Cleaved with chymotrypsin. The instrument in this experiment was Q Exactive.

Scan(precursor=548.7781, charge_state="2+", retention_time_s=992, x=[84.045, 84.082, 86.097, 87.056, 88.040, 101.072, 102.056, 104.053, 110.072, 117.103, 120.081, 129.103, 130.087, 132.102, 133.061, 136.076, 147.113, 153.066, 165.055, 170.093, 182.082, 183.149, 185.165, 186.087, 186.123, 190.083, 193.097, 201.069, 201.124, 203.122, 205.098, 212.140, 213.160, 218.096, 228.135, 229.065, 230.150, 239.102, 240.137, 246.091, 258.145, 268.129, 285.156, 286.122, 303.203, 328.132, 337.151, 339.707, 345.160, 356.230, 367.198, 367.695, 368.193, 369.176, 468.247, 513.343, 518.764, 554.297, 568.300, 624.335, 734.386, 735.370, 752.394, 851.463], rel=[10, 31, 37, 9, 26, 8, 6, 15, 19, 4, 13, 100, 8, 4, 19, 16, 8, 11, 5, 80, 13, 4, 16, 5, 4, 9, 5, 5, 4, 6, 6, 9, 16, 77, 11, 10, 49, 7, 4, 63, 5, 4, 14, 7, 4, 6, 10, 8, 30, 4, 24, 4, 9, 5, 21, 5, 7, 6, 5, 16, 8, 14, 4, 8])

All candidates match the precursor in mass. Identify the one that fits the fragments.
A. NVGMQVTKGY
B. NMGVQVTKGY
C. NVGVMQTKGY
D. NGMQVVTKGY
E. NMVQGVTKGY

Result: E, NMVQGVTKGY. A count of matched b and y ions gives 4 for A, 6 for B, 4 for C, 4 for D and 9 for E.

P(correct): 99%
What each peak is:
| m/z | ion |
|---|---|
| 84.05 | Imm-Q-NH3 |
| 84.08 | Imm-K-NH3 |
| 87.06 | a1 |
| 101.07 | Imm-Q |
| 104.05 | Imm-M |
| 136.08 | Imm-Y |
| 182.08 | y1 |
| 218.10 | a2 |
| 229.07 | b2-NH3 |
| 239.10 | y2 |
| 240.14 | GVT-H2O internal |
| 246.09 | b2 |
| 258.15 | GVT internal |
| 285.16 | VQG internal |
| 328.13 | b3-NH3 |
| 345.16 | b3 |
| 367.20 | y3 |
| 367.70 | y7-H2O(2+) |
| 468.25 | y4 |
| 624.34 | y6 |
| 734.39 | y7-H2O |
| 735.37 | y7-NH3 |
| 752.39 | y7 |
| 851.46 | y8 |